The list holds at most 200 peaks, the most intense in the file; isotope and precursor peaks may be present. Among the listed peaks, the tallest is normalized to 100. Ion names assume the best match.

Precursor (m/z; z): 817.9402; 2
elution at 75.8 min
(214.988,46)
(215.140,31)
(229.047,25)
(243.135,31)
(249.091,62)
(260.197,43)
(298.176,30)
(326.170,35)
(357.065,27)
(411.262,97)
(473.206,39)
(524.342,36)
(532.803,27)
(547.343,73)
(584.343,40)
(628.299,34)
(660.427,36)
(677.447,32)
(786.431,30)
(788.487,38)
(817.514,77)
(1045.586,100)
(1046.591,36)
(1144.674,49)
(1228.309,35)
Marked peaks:
* 260.20 = y2 +LK
* 547.34 = y4 +SK(lac)
* 660.43 = y5 +I
* 788.49 = y6 +Q
* 1045.59 = y8 +EQ
* 1144.67 = y9 +V
* 243.14 = b2 +EI
* 326.17 = b3-18
* 473.21 = b4-18
* 215.14 = a2
* 249.09 = internal TM(ox)
* 1046.59 = y8 M+1
Candidate: EITM(ox)VEQQISK(lac)LK 0.75
Measured neutral mass: 1633.866 Da

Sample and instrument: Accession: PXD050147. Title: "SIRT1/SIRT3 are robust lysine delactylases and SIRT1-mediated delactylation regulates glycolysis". Source organism: Homo sapiens. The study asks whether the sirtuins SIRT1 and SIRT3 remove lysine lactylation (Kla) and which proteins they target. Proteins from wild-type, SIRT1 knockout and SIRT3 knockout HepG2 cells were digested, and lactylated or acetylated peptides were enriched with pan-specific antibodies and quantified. Sample details: strain: HepG2; material: cells; health: hepatoblastoma; genotype: wild type; extract: lysine lactylation peptide enrichment (pan anti-Kla). Cleavage enzyme: trypsin. Tandem mass spectra were obtained on Q Exactive HF by means of HCD fragmentation.